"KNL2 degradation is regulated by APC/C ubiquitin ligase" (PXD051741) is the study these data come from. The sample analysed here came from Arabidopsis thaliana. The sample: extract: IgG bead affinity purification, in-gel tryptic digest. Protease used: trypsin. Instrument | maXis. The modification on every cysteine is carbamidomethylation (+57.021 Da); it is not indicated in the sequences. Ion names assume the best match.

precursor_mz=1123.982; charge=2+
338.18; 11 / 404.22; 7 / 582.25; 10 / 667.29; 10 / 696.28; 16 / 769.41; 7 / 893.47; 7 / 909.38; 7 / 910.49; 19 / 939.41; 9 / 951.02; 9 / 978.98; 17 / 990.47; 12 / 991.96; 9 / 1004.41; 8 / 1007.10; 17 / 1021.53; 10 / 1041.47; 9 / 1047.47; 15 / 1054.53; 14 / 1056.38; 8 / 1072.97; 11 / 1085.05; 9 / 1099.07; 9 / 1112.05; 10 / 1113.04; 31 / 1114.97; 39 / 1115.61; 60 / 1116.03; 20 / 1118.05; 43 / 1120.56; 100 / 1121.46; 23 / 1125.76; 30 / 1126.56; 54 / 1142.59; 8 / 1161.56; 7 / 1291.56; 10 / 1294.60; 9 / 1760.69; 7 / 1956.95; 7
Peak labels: 338.18 (y2); 582.25 (y4); 909.38 (y15^2); 1056.38 (y8); 1114.97 (precursor-18^2)
Best candidate: QLSTGYLEDALDEDDEDYR, 90%
Bonds covered: 4 of 18 | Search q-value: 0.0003 | Order not fixed by the main ion series: Q1-T4, G5-L11, D12-D15, E16-D17, Y18-R19